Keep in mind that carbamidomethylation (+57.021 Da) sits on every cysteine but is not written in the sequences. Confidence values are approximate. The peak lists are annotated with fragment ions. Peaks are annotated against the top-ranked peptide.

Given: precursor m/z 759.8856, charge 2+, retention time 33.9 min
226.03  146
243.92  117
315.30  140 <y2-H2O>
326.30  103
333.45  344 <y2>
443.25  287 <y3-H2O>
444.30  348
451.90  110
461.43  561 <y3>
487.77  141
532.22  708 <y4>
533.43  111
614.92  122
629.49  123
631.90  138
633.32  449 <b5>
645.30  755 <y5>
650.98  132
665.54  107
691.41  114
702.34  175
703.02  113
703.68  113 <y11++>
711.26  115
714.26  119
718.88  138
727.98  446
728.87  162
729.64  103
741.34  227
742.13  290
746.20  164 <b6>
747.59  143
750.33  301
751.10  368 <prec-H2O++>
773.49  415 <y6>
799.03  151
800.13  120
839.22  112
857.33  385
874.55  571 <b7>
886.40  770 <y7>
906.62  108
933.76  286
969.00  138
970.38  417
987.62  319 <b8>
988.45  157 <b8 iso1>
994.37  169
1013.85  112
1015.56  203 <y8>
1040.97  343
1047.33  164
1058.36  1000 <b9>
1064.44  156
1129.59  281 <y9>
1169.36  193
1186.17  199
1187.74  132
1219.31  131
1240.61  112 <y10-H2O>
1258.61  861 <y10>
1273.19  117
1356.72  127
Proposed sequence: IM(+15.99)ENELQLAQWK
ID confidence: 99%
Mods: oxidation on M2
Backbone bonds with an ion: 10 of 11
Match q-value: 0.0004
Precursor neutral mass: 1517.757 Da

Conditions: Species in the dataset: Acetobacterium wieringae and Anaerotignum neopropionicum DSM 3847. Experimental condition: strain: Acetobacterium wieringae strain JM + Anaerotignum neopropionicum DSM 3847; material: cell pellet; treatment: carbon monoxide with 20 mM acetate; medium: basal medium with 1 mM formate, 0.1 g/L yeast extract, 20 mM acetate, CO/N2/CO2 (50:30:20) headspace; time: day 15; extract: SDS lysate, in-gel trypsin digest; fraction: gel slice 2. For digestion, trypsin was used. Fragmentation: CID; instrument: LTQ Orbitrap. Expect fragment mass errors of up to 0.5 m/z.